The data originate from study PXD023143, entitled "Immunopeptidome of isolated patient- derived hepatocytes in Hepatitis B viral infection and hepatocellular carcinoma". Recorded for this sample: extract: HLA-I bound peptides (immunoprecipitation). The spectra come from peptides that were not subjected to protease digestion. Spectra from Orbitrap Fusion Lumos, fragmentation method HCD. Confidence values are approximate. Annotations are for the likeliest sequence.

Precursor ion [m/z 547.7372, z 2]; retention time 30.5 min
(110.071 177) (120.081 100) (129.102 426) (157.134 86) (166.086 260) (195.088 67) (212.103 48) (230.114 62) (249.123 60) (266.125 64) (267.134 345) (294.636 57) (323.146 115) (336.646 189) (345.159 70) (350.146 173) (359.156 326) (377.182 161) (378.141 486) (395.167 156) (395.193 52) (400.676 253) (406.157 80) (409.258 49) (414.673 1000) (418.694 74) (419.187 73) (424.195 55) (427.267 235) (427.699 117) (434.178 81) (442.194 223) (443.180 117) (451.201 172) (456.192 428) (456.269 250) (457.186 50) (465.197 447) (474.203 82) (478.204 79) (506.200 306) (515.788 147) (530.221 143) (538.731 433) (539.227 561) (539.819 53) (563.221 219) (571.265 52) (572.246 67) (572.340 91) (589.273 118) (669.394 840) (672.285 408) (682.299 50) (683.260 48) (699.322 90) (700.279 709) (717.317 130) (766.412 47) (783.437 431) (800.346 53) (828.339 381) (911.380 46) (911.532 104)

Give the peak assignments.
166.086 y1
267.134 y2
395.193 y3
589.273 y5
427.699 y7^2
378.141 b3
506.200 b4
563.221 b5
700.279 b6
828.339 b7
414.673 b7^2
465.197 b8^2
249.123 y2-18
377.182 y3-18
571.265 y5-18
572.246 y5-17
699.322 y6-18
418.694 y7-18^2
419.187 y7-17^2
683.260 b6-17
406.157 b7-17^2
911.380 b8-18
456.192 b8-18^2
350.146 a3
478.204 a4
672.285 a6
800.346 a7
538.731 precursor-18^2
539.227 precursor-17^2
195.088 internal GH
212.103 internal QT-18
230.114 internal QT
266.125 internal HQ
323.146 internal HQG
395.167 internal EHQ
424.195 internal GHQT
110.071 imm(H)
120.081 imm(F)

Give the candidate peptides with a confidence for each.
[Gln->pyro-Glu]-QEHQGHQTF [0.99]
Probable second peptide in the scan: ALKNPPINTK (2+, m/z 548.33): b4 427.267, y5 572.340, y6 669.394, y7 783.437, y8 911.532